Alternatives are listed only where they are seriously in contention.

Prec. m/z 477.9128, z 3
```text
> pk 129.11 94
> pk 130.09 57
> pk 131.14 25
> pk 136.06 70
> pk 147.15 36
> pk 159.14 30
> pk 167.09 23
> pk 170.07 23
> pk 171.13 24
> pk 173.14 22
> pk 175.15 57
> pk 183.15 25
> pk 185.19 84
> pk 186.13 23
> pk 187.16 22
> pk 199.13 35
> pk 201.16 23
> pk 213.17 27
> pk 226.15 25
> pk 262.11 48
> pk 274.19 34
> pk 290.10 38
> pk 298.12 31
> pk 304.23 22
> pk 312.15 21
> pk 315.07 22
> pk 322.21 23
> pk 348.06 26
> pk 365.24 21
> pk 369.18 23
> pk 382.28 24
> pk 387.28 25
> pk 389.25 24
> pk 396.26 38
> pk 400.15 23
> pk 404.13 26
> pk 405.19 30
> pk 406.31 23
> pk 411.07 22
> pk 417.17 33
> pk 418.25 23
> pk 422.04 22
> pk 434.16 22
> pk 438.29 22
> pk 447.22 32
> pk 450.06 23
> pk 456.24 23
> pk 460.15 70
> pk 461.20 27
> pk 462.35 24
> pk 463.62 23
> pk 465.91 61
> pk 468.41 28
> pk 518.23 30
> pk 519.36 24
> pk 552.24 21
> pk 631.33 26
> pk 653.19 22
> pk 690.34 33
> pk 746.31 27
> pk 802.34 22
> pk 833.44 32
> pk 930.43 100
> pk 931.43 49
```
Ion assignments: 147.15 y1; 518.23 y4; 631.33 y5; 746.31 y6; 833.44 y7; 930.43 y8; 465.91 y8^2+; 213.17 b2; 129.11 y1-18; 400.15 y3-17; 185.19 a2; 417.17 y3 or y7^2+; 931.43 y8 iso1
Ranked matches:
1) LVC[Carbamidomethyl]EPSDITNRK | 0.99
Modifications: carbamidomethylation on C3; Molecular formula: C59H102N18O21S; Precursor error: -1.5 ppm; Explained intensity: 30%; Backbone bonds with an ion: 7 of 11; Precursor neutral mass: 1430.717 Da; Stretches of unproven order: L1-V2, C3-E4, T9-R11

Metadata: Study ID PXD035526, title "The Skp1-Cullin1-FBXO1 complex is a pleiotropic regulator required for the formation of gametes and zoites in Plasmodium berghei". The sample is from Plasmodium berghei anka. Recorded for this sample: strain: ANKA; extract: anti-HA co-immunoprecipitation. Fragment m/z values are accurate only to about 0.5.